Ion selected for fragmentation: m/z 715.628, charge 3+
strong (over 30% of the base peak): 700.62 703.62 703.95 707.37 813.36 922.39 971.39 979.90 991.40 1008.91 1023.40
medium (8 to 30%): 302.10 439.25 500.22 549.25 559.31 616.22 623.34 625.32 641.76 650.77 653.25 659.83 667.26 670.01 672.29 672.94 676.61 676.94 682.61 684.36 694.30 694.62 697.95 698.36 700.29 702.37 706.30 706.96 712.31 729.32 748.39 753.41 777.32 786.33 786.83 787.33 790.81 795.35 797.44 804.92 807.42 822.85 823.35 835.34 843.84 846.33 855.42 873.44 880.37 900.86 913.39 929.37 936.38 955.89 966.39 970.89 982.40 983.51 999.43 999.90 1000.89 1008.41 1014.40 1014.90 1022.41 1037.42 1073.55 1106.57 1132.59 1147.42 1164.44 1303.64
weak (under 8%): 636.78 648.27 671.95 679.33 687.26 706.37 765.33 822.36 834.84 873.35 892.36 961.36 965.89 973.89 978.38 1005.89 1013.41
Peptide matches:
  QYANDN(-17.03)GVDGEWTYDDATK - low
  QYAN(-17.03)DNGVDGEWTYDDATK - very low
  Q(-17.03)YANDNGVDGEWTYDDATK - very low
Too few site-determining ions to place the modification firmly.
Neutral mass: 2143.862 Da
Interpreted peaks for the first candidate: 1008.91 -> y18^2+, 813.36 -> y7, 999.90 -> y18-H2O^2+, 712.31 -> y6, 650.77 -> y11^2+, 500.22 -> y8^2+, 672.94 -> y18^3+, 641.76 -> y11-H2O^2+, 795.35 -> y7-H2O, 835.34 -> y15^2+ iso1, 694.30 -> y6-H2O, 777.32 -> y14^2+, 549.25 -> y5, 834.84 -> y15^2+

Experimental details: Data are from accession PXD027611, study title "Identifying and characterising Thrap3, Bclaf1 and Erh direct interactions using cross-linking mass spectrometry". The sample was prepared from Mus musculus. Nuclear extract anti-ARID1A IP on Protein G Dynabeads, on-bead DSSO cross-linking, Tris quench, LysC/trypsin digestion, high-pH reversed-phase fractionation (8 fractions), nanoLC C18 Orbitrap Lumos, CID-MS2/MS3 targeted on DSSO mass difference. Recorded for this sample: strain: mouse embryonic stem cells; material: nuclear extract; treatment: DSSO cross-linking; extract: anti-ARID1A immunoprecipitation, high-pH reversed-phase fractionated. Proteolysis: trypsin. Which instrument and fragmentation? Orbitrap Fusion Lumos and CID.